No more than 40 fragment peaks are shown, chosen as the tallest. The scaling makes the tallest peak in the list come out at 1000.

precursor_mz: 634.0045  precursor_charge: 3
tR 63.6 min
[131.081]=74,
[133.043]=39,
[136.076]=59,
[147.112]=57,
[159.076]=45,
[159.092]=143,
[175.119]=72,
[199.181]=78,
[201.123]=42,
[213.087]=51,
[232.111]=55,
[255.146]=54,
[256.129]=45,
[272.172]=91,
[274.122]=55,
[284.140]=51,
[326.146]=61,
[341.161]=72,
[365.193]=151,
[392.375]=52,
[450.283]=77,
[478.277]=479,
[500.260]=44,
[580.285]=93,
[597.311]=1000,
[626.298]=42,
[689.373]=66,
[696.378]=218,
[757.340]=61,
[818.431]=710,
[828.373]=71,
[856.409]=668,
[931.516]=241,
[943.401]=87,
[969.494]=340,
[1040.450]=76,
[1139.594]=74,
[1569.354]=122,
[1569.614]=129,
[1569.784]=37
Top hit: HGVAIPWGILC[+57.0215]VPNNPR
Assignment confidence: confident, 99%
Modified residues: carbamidomethylation on C11
Elemental formula: C86H134N26O21S
Theoretical neutral mass: 1898.9938 Da
Precursor error: -1.1 ppm
Matched intensity: 79%
Source protein: Eukaryotic translation initiation factor 2c,putative (A0A5K4EIZ2)
Neutral mass: 1898.992 Da
Explained peaks:
133.04 immonium C(cam)
159.09 immonium W
175.12 y1
255.15 y2-NH3
272.17 y2
274.12 internal LC[+57.0215]
284.14 internal PW
326.15 internal PNN
341.16 internal PWG
365.19 b4
450.28 a5
478.28 b5
500.26 y4
580.29 y5-NH3
597.31 y5
696.38 y6
818.43 b8
856.41 y7
931.52 b9
969.49 y8
1139.59 y10

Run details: The sample comes from Schistosoma mansoni. Recorded for this sample: material: esophageal fragment; time: adult, 45 days after mouse infection. The digesting enzyme was trypsin.